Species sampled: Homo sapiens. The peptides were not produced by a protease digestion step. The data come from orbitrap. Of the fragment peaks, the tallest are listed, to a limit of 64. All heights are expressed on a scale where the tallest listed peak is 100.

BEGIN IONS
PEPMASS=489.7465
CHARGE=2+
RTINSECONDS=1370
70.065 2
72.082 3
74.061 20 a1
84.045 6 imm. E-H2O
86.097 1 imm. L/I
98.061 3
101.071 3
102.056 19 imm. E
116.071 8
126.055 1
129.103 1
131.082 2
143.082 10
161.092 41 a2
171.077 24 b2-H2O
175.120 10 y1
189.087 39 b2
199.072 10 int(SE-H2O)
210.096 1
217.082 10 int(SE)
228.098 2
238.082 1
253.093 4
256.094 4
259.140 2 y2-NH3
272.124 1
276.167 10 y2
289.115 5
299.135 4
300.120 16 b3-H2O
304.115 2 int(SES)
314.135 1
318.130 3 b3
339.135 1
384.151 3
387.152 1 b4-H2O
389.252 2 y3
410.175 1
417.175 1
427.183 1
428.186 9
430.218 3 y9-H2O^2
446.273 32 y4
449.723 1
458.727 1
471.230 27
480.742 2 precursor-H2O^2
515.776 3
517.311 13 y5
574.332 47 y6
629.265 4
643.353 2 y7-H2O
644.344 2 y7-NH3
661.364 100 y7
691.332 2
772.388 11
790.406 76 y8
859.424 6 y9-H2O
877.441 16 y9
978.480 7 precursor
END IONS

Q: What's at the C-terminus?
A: R, arginine.

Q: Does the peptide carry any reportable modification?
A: No reportable modification.

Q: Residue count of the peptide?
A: The peptide is 10 residues long.

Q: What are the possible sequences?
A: TSESGAGLTR
Reliability: 0.99

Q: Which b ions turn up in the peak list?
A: b2 and b3.

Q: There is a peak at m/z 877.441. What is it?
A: The signal at m/z 877.441 is annotated y9: the last 9 residues (SESGAGLTR), charge 1+.